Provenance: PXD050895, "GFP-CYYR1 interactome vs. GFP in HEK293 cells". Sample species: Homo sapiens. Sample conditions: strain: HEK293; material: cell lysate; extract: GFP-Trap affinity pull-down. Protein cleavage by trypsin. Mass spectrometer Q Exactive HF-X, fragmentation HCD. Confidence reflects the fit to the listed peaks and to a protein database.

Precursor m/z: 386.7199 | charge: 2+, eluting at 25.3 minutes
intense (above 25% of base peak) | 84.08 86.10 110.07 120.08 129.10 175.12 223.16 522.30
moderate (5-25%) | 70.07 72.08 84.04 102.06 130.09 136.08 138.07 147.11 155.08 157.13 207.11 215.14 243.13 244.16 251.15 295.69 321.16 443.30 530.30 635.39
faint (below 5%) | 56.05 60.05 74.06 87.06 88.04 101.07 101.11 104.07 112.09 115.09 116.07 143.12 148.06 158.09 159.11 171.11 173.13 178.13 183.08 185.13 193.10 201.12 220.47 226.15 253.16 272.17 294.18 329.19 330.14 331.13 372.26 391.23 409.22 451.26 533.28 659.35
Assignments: 147.11 y1 +K; 244.16 y2 +P; 372.26 y3 +K; 443.30 y4 +A; 295.69 y5++ +F; 183.08 b2 +[Gln->pyro-Glu]-QA; 330.14 b3 +F; 129.10 y1-H2O; 130.09 y1-NH3; 226.15 y2-H2O; 84.04 a1; 155.08 a2; 70.07 P immonium; 84.08 K-NH3 immonium; 101.07 Q immonium; 101.11 K immonium; 120.08 F immonium
Candidates: {"[Gln->pyro-Glu]-QAFAKPK": "99%"}
PTMs: cyclisation to pyroglutamate on the N-terminus | Theoretical neutral mass: 771.4279 Da | Precursor mass error: -3.5 ppm | Bond coverage: 5 of 6 | From protein: Twinfilin-2 (TWF2, Q6IBS0) | Protein positions: 321-327 | Protein's organism: Homo sapiens | Precursor neutral mass: 771.425 Da